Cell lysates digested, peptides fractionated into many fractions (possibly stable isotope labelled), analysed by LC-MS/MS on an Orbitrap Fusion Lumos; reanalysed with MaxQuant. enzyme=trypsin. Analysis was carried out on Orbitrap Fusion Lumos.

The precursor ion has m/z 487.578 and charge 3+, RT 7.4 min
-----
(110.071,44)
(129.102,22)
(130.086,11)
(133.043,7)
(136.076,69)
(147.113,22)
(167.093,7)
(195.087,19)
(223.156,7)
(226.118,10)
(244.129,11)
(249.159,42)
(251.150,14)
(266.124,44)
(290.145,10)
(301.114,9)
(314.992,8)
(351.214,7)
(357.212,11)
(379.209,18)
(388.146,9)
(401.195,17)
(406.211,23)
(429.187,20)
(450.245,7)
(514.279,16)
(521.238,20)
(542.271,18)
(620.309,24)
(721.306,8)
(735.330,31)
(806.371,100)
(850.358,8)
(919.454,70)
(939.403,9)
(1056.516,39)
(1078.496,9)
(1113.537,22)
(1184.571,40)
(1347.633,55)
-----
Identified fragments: y1 (147.113), y3 (406.211), y4 (521.238), y5 (620.309), y6 (735.330), y7 (806.371), y8 (919.454), y9 (1056.516), y10 (1113.537), y11 (1184.571), y12 (1347.633), b5 (542.271), y1-H2O (129.102), y1-NH3 (130.086), a2 (249.159), a5 (514.279), GH-CO internal (167.093), GH internal (195.087), HL-CO internal (223.156), HL internal (251.150), AGH internal (266.124), AGHL internal (379.209), YAGH internal (429.187), immonium H (110.071), immonium C(cam) (133.043), immonium Y (136.076)
Plausible peptides:
1. IYAGHLADVDC(+57.02)VK (prob. 99%)
Calculated mass: 1459.7129 Da
Cleavages seen: 11 of 12
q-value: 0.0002
Residues whose order the peaks leave open: C11-V12